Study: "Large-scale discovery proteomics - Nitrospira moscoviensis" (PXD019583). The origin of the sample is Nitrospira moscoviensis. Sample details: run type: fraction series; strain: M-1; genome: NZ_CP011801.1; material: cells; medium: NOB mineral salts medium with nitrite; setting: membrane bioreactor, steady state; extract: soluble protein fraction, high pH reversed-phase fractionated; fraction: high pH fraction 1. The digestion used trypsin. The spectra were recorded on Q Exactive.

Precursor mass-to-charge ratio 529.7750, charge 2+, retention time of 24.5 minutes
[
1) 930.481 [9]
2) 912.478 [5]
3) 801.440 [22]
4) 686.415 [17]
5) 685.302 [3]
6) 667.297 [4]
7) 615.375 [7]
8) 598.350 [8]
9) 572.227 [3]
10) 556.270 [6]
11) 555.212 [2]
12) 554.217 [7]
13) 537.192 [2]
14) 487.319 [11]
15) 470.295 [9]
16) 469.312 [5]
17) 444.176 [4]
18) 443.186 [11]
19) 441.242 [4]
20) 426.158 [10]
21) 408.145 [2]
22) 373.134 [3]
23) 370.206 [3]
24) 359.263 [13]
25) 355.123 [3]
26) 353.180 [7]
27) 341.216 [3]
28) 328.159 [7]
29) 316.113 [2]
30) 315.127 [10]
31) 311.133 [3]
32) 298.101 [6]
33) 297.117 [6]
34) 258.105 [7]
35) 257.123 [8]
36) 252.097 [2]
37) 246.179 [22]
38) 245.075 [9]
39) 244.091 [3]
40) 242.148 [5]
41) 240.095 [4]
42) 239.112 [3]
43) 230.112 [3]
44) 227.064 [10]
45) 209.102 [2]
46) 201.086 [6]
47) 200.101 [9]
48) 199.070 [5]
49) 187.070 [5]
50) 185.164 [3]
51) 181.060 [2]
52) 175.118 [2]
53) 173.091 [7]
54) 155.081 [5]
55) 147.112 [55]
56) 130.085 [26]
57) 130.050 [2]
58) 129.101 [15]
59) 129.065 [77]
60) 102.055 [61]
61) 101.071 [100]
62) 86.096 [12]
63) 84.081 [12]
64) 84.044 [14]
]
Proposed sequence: GAEDAQQLVK
ID confidence: 0.99
PTMs: none
Theoretical neutral mass: 1057.5404 Da
Error: -4.7 ppm
Explained intensity: 90%
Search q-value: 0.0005
Taxon: Nitrospira moscoviensis
Neutral mass: 1057.535 Da
What each peak is: E-18 immonium at 84.04 | K-17 immonium at 84.08 | L/I immonium at 86.10 | a2 at 101.07 | E immonium at 102.06 | b2 at 129.07 | y1-18 at 129.10 | y1-17 at 130.09 | y1 at 147.11 | int AE-28 at 173.09 | int DA at 187.07 | int AQ at 200.10 | int AE at 201.09 | int ED-18 at 227.06 | a3 at 230.11 | b3-18 at 240.10 | int QL at 242.15 | int ED at 245.08 | y2 at 246.18 | int QQ at 257.12 | b3 at 258.11 | int AED-18 at 298.10 | int DAQ at 315.13 | int AED at 316.11 | int AQQ at 328.16 | int QLV at 341.22 | b4-18 at 355.12 | y3 at 359.26 | int QQL at 370.21 | b4 at 373.13 | b5-18 at 426.16 | int AQQL at 441.24 | int DAQQ at 443.19 | y4-18 at 469.31 | y4-17 at 470.30 | y4 at 487.32 | b6-18 at 554.22 | b6 at 572.23 | y5-17 at 598.35 | y5 at 615.38 | y6 at 686.42 | y7 at 801.44 | y8-18 at 912.48 | y8 at 930.48